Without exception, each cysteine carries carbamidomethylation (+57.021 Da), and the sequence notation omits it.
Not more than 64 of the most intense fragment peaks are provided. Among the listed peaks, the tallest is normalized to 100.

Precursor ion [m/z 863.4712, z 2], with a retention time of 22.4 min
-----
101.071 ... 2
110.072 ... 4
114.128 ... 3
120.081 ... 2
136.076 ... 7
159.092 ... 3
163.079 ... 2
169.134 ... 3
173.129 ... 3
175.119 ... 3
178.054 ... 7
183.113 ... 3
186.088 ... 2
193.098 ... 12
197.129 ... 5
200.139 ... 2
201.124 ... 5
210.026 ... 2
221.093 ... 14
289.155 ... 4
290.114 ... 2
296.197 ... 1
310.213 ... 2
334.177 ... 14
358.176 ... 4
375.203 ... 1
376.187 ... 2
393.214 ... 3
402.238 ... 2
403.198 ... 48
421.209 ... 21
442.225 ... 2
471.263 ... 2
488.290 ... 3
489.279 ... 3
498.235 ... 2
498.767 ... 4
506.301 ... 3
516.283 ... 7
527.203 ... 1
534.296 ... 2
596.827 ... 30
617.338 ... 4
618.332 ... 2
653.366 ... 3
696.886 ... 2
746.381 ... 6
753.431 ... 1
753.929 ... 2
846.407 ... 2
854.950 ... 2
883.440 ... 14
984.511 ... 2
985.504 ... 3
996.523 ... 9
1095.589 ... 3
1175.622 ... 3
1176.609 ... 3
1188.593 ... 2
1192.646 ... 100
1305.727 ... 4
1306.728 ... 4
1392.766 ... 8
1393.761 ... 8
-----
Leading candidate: GYISIPVIHEQNVTR
How sure: 99%
Alternatives: nothing close
Modified residues: none
Elemental formula: C77H124N22O23
Calculated monoisotopic mass: 1724.9210 Da
Bonds covered: 11 of 14
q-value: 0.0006
Species: Homo sapiens
Residues whose order the peaks leave open: G1-Y2, N12-T14
Ion assignments: 101.071 = Q immonium, 110.072 = H immonium, 136.076 = Y immonium, 169.134 = PV-CO internal, 173.129 = IS-CO internal, 175.119 = y1+, 183.113 = IS-H2O internal, 193.098 = a2+, 197.129 = PV internal, 201.124 = IS internal, 221.093 = b2+, 310.213 = IPV internal, 334.177 = b3+, 393.214 = a4+, 403.198 = b4-H2O+, 421.209 = b4+, 442.225 = y7++, 489.279 = y4+, 498.767 = y8++, 506.301 = a5+, 516.283 = b5-H2O+, 534.296 = b5+, 596.827 = y10++, 617.338 = y5+, 653.366 = y11++, 696.886 = y12++, 746.381 = y6+, 753.431 = y13++, 753.929 = y13++ M+1, 854.950 = precursor-NH3++, 883.440 = y7+, 996.523 = y8+, 1095.589 = y9+, 1175.622 = y10-NH3+, 1192.646 = y10+, 1305.727 = y11+, 1306.728 = y11+ M+1, 1392.766 = y12+, 1393.761 = y12+ M+1

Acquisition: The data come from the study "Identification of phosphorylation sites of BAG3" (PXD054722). The sample under study is from Homo sapiens. Sample conditions: strain: HEK293; material: cells; genotype: BAG3-FLAG + empty Myc vector; extract: anti-FLAG immunoprecipitate, BAG3 gel band, trypsin digest. The peptides result from digestion with trypsin. Recorded with HCD fragmentation (instrument: Q Exactive).